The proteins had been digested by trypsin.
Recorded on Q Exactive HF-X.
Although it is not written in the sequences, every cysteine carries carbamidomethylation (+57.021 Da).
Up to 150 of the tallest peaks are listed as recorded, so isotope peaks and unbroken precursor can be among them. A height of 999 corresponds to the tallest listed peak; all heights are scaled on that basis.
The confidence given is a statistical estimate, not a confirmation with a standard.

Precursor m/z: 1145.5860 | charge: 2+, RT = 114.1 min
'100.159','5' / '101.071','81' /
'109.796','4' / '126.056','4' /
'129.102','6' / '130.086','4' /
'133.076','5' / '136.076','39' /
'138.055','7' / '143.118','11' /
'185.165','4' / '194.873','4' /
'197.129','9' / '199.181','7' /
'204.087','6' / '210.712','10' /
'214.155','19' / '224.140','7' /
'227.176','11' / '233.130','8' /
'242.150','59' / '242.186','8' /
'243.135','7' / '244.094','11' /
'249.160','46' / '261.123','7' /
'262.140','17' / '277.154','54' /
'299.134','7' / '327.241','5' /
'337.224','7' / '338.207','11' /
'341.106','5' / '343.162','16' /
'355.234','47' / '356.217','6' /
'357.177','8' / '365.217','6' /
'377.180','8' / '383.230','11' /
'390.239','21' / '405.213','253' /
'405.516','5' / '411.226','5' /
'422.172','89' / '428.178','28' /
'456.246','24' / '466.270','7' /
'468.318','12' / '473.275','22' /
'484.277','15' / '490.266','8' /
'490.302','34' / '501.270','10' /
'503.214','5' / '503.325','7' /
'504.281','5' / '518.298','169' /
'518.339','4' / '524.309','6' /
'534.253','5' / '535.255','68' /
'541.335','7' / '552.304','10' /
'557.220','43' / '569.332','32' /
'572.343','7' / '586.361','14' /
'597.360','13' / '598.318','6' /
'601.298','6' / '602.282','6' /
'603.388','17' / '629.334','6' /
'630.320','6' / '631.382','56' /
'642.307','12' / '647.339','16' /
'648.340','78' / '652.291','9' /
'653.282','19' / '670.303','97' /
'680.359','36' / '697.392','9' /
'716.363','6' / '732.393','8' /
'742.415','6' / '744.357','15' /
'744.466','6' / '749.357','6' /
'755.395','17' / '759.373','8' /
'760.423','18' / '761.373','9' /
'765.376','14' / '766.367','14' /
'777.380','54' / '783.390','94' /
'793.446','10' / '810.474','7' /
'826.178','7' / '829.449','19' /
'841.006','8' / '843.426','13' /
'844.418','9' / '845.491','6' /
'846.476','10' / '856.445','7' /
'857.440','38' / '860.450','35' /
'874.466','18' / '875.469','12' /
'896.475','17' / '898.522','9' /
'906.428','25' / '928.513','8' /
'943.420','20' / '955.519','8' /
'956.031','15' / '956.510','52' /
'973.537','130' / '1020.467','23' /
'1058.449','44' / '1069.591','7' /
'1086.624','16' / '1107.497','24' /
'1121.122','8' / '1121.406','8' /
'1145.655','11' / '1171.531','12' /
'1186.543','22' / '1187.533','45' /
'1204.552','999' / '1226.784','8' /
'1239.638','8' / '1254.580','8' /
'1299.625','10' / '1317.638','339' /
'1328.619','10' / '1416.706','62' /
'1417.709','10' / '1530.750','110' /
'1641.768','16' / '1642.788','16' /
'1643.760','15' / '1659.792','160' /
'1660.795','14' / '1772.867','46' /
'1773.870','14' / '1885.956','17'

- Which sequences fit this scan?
  YLQLIENVIPSNEELICDK (prob. 0.99)

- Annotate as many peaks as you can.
  262.140 y2
422.172 y3
535.255 y4
648.340 y5
777.380 y6
906.428 y7
1020.467 y8
1107.497 y9
1204.552 y10
1317.638 y11
1416.706 y12
1530.750 y13
1659.792 y14
1772.867 y15
1885.956 y16
277.154 b2
405.213 b3
518.298 b4
631.382 b5
760.423 b6
874.466 b7
973.537 b8
1086.624 b9
129.102 y1-H2O
130.086 y1-NH3
759.373 y6-H2O
1186.543 y10-H2O
1187.533 y10-NH3
1299.625 y11-H2O
1641.768 y14-H2O
501.270 b4-NH3
742.415 b6-H2O
857.440 b7-NH3
955.519 b8-H2O
956.510 b8-NH3
1069.591 b9-NH3
249.160 a2
490.302 a4
603.388 a5
846.476 a7
199.181 internal LI-CO
214.155 internal LQ-CO
227.176 internal LI
242.150 internal LQ
243.135 internal IE
244.094 internal EN
299.134 internal PSN
338.207 internal LIE-H2O
343.162 internal ENV
355.234 internal LQL
356.217 internal LIE
357.177 internal IEN
428.178 internal PSNE
456.246 internal IENV
468.318 internal LQLI
484.277 internal QLIE
557.220 internal PSNEE
670.303 internal PSNEEL
101.071 imm(Q)
136.076 imm(Y)
875.469 b7 13C
1417.709 y12 13C
1660.795 y14 13C
1773.870 y15 13C

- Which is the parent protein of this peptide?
  Venom acid phosphatase Acph-1 (Q5BLY5), residues 339 to 357 (shared; other genes: 1).

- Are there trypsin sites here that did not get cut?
  The peptide contains none.